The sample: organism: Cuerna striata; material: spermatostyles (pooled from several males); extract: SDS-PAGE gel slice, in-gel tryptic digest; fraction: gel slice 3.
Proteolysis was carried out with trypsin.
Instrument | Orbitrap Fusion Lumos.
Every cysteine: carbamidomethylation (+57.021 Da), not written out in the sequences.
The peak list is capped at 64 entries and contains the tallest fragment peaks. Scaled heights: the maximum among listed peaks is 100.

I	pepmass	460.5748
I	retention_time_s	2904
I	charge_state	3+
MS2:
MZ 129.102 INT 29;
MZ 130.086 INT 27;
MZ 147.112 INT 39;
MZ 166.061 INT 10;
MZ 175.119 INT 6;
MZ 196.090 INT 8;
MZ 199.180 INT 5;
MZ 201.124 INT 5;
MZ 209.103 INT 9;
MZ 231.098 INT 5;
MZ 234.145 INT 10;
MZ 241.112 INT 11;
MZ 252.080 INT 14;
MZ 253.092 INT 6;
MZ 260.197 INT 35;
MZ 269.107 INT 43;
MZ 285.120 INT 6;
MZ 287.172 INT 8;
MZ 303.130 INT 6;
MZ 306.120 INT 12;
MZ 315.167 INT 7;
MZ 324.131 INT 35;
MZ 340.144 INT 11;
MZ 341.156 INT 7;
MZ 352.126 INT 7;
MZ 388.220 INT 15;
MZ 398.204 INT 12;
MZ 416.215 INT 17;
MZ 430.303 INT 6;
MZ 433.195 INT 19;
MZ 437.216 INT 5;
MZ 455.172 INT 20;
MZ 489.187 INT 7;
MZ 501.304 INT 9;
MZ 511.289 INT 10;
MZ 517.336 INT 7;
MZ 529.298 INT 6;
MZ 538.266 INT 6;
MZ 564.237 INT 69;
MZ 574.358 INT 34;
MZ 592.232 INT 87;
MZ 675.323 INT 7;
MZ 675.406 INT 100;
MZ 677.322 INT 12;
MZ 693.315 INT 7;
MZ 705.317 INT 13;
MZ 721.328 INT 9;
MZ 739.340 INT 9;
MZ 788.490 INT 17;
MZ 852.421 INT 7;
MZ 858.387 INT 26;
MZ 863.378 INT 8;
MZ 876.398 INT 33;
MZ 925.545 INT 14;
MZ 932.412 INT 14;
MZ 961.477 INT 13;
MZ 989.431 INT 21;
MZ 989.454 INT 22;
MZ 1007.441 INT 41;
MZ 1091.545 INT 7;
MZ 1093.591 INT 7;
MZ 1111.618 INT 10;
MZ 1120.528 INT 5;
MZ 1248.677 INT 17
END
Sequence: MHADHITGSGLLK
Conf.: near certain, 99%
Not ruled out: none found
Mods: none
Monoisotopic mass: 1378.7027 Da
Error: -0.1 ppm
Explained intensity: 69%
Cleavages seen: 12 of 12
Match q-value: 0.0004
Measured neutral mass: 1378.703 Da
Cleavage: one end was not made by the enzyme
Interpreted peaks: 675.406: y7+, 592.232: b5+, 564.237: a5+, 269.107: b2+, 1007.441: b10+, 147.112: y1+, 324.131: HAD internal, 260.197: y2+, 574.358: y6+, 129.102: y1-H2O+, 130.086: y1-NH3+, 989.431: b10-H2O+, 455.172: b4+, 1248.677: y12+, 788.490: y8+, 932.412: b9-H2O+, 925.545: y9+, 705.317: b6+, 677.322: a6+, 241.112: a2+, 340.144: b3+, 1111.618: y11+, 209.103: HA internal, 863.378: b8+, 517.336: y5+, 315.167: GSGL internal, 1093.591: y11-H2O+, 303.130: TGSG internal, 430.303: y4+, 253.092: DH internal, 1120.528: b11+, 437.216: ADHI internal